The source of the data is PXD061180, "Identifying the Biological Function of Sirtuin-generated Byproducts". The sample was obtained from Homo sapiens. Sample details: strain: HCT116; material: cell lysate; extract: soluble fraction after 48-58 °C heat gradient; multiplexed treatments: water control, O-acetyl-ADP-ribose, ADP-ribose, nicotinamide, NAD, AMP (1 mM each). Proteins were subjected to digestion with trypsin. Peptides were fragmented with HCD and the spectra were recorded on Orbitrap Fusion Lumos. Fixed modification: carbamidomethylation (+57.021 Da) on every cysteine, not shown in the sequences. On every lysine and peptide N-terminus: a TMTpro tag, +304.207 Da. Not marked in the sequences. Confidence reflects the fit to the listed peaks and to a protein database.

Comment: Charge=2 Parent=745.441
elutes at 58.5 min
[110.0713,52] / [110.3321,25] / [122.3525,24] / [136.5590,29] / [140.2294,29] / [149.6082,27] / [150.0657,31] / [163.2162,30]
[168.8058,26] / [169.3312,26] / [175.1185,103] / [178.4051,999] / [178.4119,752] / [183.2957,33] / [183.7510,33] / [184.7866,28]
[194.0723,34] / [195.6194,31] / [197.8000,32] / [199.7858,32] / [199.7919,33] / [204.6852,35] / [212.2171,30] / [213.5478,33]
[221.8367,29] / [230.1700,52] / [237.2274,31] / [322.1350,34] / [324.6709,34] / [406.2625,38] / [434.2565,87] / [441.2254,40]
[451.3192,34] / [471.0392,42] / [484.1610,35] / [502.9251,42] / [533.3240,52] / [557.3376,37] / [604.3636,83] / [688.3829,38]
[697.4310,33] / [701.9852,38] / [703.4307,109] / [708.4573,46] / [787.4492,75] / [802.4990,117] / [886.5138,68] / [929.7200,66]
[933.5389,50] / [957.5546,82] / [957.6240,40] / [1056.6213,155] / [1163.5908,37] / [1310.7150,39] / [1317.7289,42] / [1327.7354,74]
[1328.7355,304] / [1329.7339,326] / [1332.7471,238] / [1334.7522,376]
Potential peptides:
#1 EVAVVMPTLAR (prob. 0.99)
Intensity explained: 20% | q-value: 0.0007 | Protein: Uncharacterized protein C6orf132 (C6orf132, Q5T0Z8) | Location: 781-791 | Organism: Homo sapiens | Order taken from the database: P7-A10
Fragment matches: 1056.6213 [y10]; 802.4990 [b5]; 703.4307 [b4]; 175.1185 [y1]; 434.2565 [b1]; 604.3636 [b3]; 957.5546 [y9]; 787.4492 [y7]; 886.5138 [y8]; 533.3240 [b2]; 933.5389 [b6]; 688.3829 [y6]; 406.2625 [a1]; 557.3376 [y5]